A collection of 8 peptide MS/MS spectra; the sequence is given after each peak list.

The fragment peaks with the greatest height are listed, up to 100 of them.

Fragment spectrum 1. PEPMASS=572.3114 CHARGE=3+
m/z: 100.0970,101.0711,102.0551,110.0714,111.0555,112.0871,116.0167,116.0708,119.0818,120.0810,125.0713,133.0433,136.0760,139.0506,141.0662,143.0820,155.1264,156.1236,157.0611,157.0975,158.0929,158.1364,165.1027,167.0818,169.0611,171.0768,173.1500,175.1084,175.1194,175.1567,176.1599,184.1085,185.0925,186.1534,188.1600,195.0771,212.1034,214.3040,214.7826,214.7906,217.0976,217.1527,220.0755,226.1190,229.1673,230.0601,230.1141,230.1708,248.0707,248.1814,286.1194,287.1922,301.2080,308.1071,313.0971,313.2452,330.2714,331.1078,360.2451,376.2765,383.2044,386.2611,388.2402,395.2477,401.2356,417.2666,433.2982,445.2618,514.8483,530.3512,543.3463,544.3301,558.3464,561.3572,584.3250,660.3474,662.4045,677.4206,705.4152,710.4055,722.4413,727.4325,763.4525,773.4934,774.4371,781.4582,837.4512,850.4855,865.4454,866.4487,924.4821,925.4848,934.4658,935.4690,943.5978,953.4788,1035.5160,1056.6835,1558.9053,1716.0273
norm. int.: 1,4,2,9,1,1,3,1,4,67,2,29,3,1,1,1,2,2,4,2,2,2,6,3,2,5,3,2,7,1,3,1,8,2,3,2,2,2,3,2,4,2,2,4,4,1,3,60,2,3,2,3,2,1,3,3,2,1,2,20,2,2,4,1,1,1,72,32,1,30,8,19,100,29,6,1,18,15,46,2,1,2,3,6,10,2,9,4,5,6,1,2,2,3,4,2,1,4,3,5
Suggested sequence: (tmt)-GTGLFC(cam)STTQGK(tmt), confident, 99%
Peaks accounted for: 558.3464 b4, 433.2982 y2, 120.0810 F immonium, 230.1708 cleaved tag, 705.4152 b5, 445.2618 b3, 530.3512 a4, 561.3572 y3, 133.0433 C(cam) immonium, 376.2765 y1, 544.3301 y3-17, 662.4045 y4, 677.4206 a5, 837.4512 a6, 543.3463 y3-18, 865.4454 b6, 388.2402 b2, 101.0711 Q immonium, 850.4855 y6, 763.4525 y5, 287.1922 b1, 230.1141 int. TQ, 212.1034 int. TQ-18, 217.1527 y2^2, 220.0755 int. C(cam)S-28, 248.0707 int. C(cam)S, 934.4658 b7-18, 360.2451 a2, 1035.5160 b8-18, 230.0601 int. C(cam)S-18, 308.1071 int. FC(cam), 417.2666 a3

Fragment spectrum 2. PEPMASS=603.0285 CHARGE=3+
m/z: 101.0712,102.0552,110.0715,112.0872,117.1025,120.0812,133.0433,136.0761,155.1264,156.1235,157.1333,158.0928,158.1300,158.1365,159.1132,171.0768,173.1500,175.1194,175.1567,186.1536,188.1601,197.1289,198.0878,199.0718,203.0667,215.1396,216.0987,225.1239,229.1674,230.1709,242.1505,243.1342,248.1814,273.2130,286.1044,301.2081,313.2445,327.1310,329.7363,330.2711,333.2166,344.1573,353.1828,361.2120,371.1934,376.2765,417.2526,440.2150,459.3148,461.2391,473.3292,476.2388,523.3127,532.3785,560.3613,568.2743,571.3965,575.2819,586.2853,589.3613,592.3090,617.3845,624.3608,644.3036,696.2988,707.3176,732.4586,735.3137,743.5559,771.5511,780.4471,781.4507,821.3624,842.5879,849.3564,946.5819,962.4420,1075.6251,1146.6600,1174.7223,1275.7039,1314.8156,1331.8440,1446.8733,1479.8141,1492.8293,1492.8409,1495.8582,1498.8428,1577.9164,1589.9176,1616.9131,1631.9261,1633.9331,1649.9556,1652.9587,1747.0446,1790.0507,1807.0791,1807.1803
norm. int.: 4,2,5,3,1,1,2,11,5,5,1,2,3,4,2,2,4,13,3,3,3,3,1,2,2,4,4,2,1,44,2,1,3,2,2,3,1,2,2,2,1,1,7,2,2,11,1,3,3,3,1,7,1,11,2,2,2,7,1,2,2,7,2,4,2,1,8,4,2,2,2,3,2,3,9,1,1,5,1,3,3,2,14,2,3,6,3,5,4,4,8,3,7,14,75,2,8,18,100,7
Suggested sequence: (tmt)-MDK(tmt)LEAEK(tmt)R, probable, 90%
Peaks accounted for: 1807.0791 precursor, 230.1709 cleaved tag, 1331.8440 y7, 175.1194 y1, 532.3785 y2, 732.4586 y4, 476.2388 b2, 1075.6251 b5, 112.0872 R-17 immonium, 1275.7039 b7, 158.0928 y1-17, 102.0552 E immonium, 361.2120 b1, 1446.8733 y8, 1314.8156 y7-17, 333.2166 a1, 946.5819 b4, 1146.6600 b6, 417.2526 b3^2

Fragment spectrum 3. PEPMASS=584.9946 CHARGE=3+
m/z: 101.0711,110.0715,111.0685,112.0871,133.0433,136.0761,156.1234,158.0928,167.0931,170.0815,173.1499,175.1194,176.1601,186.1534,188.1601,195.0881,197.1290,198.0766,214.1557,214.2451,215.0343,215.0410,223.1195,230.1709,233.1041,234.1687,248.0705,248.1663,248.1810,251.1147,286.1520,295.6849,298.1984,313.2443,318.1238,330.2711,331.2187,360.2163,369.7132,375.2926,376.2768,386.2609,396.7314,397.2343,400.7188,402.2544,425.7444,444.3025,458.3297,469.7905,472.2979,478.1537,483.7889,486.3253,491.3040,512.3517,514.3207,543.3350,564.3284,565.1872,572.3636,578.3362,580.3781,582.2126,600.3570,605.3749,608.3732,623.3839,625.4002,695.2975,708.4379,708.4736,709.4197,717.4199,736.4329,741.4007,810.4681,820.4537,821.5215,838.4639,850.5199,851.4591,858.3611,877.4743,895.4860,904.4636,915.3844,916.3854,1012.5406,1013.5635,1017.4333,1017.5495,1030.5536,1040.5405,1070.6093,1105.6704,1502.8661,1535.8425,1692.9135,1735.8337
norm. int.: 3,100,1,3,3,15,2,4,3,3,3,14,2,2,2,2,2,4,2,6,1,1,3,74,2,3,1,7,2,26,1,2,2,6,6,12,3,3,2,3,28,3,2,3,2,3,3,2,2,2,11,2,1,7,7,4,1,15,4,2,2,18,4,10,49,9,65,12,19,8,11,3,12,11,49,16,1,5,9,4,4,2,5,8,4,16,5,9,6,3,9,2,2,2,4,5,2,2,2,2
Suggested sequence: (ac)-AHK(tmt)QIYYSDK(tmt), confident, 99%
Peaks accounted for: 110.0715 H immonium, 230.1709 cleaved tag, 608.3732 b3, 736.4329 b4, 376.2768 y1, 251.1147 b2, 578.3362 y3, 904.4636 y5, 741.4007 y4, 136.0761 Y immonium, 623.3839 int. HK(tmt)Q, 708.4379 a4, 491.3040 y2, 486.3253 int. K(tmt)Q, 580.3781 a3, 223.1195 a2, 101.0711 Q immonium, 1017.5495 y6, 1502.8661 y8, 295.6849 b3-18^2, 458.3297 int. K(tmt)Q-28, 233.1041 b2-18

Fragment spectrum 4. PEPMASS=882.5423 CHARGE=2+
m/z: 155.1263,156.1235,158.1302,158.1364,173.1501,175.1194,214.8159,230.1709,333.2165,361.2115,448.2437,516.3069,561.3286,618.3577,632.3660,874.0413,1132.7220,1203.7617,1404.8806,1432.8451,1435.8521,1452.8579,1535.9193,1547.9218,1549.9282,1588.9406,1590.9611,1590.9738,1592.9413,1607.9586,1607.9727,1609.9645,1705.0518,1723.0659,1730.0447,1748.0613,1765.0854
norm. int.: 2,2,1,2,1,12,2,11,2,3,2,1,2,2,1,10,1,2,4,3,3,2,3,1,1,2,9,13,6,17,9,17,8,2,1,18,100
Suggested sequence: (tmt)-MSLAQK(tmt)K(tmt)DR, probable, 90%
Peaks accounted for: 175.1194 y1, 230.1709 cleaved tag, 361.2115 b1, 448.2437 b2, 333.2165 a1, 1203.7617 y6, 561.3286 b3, 632.3660 b4, 1132.7220 y5

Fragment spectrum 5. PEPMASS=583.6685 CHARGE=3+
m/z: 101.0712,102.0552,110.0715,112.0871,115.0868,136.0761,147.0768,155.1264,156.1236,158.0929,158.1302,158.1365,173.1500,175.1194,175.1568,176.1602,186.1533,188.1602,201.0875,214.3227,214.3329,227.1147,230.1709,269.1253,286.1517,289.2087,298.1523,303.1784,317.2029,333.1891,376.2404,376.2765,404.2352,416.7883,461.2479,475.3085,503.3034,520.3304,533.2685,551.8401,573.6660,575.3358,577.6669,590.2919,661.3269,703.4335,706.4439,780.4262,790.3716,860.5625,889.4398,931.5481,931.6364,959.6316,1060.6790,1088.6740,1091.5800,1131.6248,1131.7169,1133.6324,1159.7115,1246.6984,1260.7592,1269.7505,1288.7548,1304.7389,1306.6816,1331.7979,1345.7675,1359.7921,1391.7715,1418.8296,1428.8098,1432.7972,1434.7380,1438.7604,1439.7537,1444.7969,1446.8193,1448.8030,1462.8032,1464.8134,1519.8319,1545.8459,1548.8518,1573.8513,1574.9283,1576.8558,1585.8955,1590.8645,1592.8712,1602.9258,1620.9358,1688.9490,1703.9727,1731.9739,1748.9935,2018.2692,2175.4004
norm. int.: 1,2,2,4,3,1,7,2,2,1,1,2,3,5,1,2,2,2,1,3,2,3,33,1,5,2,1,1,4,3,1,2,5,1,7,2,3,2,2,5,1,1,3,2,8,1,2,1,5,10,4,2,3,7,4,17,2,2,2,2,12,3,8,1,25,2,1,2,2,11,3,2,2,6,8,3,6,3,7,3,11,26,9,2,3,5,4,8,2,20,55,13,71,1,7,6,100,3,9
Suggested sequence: (tmt)-SSVK(tmt)VEAEASRQ, confident, 99%
Peaks accounted for: 1748.9935 precursor, 230.1709 cleaved tag, 1288.7548 b8, 1088.6740 b6, 1602.9258 b11, 1159.7115 b7, 1359.7921 b9, 860.5625 b4, 1260.7592 a8, 661.3269 y6, 461.2479 y4, 1446.8193 b10, 147.0768 y1, 959.6316 b5, 1432.7972 y11, 286.1517 y2-17, 404.2352 b2, 790.3716 y7, 317.2029 b1, 1060.6790 a6, 889.4398 y8, 1574.9283 a11, 112.0871 R-17 immonium, 931.6364 a5, 1246.6984 y9, 503.3034 b3, 577.6669 precursor-18^3, 1331.7979 a9, 289.2087 a1, 1345.7675 y10, 1131.7169 a7, 1418.8296 a10, 1585.8955 b11-17, 590.2919 y5, 1428.8098 b10-18, 475.3085 a3, 102.0552 E immonium, 101.0712 Q immonium, 303.1784 y2, 376.2404 a2

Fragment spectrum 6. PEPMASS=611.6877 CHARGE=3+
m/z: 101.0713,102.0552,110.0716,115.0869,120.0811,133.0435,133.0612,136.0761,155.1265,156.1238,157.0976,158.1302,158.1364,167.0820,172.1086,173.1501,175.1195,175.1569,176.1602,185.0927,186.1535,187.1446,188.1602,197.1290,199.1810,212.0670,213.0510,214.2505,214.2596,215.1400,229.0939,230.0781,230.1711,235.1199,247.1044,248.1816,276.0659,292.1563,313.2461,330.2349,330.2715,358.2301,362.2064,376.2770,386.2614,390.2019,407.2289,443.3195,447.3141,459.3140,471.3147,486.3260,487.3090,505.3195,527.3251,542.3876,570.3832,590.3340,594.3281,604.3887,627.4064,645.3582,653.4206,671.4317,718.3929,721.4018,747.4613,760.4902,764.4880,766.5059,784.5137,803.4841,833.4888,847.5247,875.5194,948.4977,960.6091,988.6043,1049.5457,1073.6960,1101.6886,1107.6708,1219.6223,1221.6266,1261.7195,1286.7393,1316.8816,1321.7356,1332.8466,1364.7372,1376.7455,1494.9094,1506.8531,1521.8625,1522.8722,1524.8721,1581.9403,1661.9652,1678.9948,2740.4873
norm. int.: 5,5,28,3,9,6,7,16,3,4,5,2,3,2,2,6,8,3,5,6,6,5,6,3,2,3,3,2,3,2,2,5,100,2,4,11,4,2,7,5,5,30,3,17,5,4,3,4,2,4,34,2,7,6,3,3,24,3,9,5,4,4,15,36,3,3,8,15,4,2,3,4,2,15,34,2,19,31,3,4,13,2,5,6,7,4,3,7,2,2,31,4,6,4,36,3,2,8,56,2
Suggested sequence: (tmt)-QLVTITTK(tmt)ENNN, confident, 99%
Peaks accounted for: 230.1711 cleaved tag, 671.4317 b4, 471.3147 b2, 358.2301 b1, 570.3832 b3, 653.4206 b4-18, 133.0612 y1, 102.0552 E immonium, 101.0713 Q immonium, 330.2349 a1, 230.0781 y2-17, 443.3195 a2, 247.1044 y2, 1049.5457 y7, 542.3876 a3, 784.5137 b5, 948.4977 y6, 229.0939 y2-18, 766.5059 b5-18

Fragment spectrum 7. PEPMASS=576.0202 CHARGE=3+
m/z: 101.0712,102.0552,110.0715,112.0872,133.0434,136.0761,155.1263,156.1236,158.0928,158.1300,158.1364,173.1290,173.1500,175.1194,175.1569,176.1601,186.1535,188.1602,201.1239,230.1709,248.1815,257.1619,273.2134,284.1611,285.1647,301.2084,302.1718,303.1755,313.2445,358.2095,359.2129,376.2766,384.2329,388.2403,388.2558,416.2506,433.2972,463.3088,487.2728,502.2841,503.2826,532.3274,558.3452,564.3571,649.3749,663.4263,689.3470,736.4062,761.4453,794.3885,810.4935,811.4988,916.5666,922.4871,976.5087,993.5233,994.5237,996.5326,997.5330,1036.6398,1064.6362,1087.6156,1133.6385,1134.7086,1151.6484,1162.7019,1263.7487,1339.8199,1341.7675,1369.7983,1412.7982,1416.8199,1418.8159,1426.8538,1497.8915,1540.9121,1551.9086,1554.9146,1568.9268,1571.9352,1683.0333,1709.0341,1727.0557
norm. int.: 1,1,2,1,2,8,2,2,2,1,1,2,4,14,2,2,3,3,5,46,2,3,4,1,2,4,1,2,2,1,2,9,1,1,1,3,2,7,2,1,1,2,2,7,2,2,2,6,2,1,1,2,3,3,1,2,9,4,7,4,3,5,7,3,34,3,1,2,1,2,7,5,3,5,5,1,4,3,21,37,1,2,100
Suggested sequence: (tmt)-ASNGK(tmt)FVTSK(tmt), probable, 90%
Peaks accounted for: 230.1709 cleaved tag, 376.2766 y1, 564.3571 y3, 463.3088 y2, 301.2084 b1, 273.2134 a1, 916.5666 b5, 1134.7086 a7, 1162.7019 b7, 663.4263 y4, 1263.7487 b8, 388.2403 b2, 810.4935 y5, 502.2841 b3

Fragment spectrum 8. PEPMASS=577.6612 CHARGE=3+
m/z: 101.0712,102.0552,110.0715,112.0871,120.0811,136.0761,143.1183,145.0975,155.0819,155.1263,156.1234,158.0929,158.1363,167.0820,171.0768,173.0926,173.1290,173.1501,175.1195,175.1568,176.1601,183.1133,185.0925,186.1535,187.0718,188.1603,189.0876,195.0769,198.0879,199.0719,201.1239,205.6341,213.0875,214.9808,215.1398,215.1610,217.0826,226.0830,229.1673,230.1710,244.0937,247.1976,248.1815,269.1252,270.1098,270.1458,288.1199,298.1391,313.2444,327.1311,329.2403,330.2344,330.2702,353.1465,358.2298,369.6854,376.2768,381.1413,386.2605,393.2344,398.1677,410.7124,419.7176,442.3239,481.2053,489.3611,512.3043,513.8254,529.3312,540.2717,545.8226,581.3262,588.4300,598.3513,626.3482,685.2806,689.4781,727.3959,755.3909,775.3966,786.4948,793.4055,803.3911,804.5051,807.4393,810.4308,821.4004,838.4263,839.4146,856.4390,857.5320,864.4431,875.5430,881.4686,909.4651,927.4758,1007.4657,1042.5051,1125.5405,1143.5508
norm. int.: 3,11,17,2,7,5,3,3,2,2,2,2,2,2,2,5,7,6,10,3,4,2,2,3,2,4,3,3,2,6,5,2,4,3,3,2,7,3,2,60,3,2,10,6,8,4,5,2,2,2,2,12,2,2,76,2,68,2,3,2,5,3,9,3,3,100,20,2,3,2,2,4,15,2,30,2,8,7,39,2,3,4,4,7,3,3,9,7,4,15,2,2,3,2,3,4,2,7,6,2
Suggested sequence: (tmt)-QPGNETADTVLK(tmt), confident, 99%
Peaks accounted for: 489.3611 y2, 358.2298 b1, 376.2768 y1, 230.1710 cleaved tag, 755.3909 b5, 626.3482 b4, 512.3043 b3, 588.4300 y3, 856.4390 b6, 330.2344 a1, 102.0552 E immonium, 689.4781 y4, 270.1098 int. TAD-18, 217.0826 int. DT, 804.5051 y5, 173.1290 int. TV-28, 1042.5051 b8, 727.3959 a5, 838.4263 b6-18, 199.0719 int. DT-18, 1125.5405 b9-18, 269.1252 int. PGN, 201.1239 int. TV, 288.1199 int. TAD, 173.0926 int. TA, 398.1677 int. PGNE, 839.4146 b6-17, 927.4758 b7, 226.0830 int. NE-18, 145.0975 int. TA-28, 909.4651 b7-18, 786.4948 y5-18, 101.0712 Q immonium, 244.0937 int. NE, 189.0876 int. DT-28, 875.5430 y6, 187.0718 int. AD, 155.0819 int. PG, 598.3513 a4, 857.5320 y6-18, 1143.5508 b9, 183.1133 int. TV-18

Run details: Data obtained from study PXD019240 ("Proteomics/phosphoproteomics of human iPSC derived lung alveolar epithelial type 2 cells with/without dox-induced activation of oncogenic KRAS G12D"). The biological source of the sample is Homo sapiens. Proteins were proteolysed with trypsin. The mass spectrometer used for acquisition was Q Exactive HF-X. The peak lists were processed by MaxQuant, which moves fragments of known charge to their 1+ m/z.